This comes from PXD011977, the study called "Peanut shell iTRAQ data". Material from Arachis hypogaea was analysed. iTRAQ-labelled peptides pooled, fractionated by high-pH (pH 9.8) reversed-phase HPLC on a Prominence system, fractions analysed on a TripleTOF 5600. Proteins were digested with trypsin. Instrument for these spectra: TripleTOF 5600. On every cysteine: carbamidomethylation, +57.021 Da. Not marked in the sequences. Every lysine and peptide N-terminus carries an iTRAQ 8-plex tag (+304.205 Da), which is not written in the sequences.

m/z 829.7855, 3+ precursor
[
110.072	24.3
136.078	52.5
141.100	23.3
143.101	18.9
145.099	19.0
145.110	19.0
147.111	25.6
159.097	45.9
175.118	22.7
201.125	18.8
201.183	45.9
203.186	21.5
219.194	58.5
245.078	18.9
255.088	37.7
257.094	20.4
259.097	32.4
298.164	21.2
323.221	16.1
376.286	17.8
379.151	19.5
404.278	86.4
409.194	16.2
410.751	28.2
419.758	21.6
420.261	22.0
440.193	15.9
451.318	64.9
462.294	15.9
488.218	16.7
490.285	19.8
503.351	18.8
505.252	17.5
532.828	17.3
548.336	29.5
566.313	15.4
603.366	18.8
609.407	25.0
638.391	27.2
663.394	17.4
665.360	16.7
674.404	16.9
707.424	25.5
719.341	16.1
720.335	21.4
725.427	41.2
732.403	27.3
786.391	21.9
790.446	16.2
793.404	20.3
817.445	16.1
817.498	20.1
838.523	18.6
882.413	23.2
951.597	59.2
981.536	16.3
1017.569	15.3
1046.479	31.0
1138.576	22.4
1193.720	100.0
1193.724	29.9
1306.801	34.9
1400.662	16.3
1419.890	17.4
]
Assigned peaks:
ion	m/z
b1	404.278
b3	638.391
b4	725.427
b5	838.523
b5 2+	419.758
b6	951.597
b8	1193.720
b9	1306.801
b10	1419.890
b4-H2O	707.424
b5-H2O 2+	410.751
a1	376.286
imm(H)	110.072
b5 2+ 13C	420.261
Ranking:
#1 VPHSLLLEILTDEGAGTM(+15.99)ITG	0.90
PTMs: oxidation on M18
Error: +4.1 ppm
Matched intensity: 31%
Bond coverage: 8 of 20
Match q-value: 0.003
Precursor neutral mass: 2486.335 Da